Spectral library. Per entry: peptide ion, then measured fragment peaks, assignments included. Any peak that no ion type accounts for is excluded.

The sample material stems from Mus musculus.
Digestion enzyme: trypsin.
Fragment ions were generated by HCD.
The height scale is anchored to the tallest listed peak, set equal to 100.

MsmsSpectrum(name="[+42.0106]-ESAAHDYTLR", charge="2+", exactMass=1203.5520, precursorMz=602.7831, MZ=[1033.500,946.473,875.435,804.399,667.339,593.777,552.314,517.257,473.740,438.222,402.703,389.251,330.128,312.118,288.203,259.092,241.081,231.097,175.119,158.092,144.065,136.075,110.071,102.055,86.097,84.045], ab=[11,37,45,86,91,100,47,30,21,42,85,14,26,39,10,22,48,13,70,12,25,21,73,15,35,13], ann=["y9","y8","y7","y6","y5","precursor-H2O 2+","y4","y9 2+","y8 2+","y7 2+","y6 2+","y3","b3","b3-H2O","y2","b2","b2-H2O","a2","y1","y1-NH3","a1","Imm-Y","Imm-H","Imm-E","Imm-L/I","Imm-E-H2O"])
How sure: 90%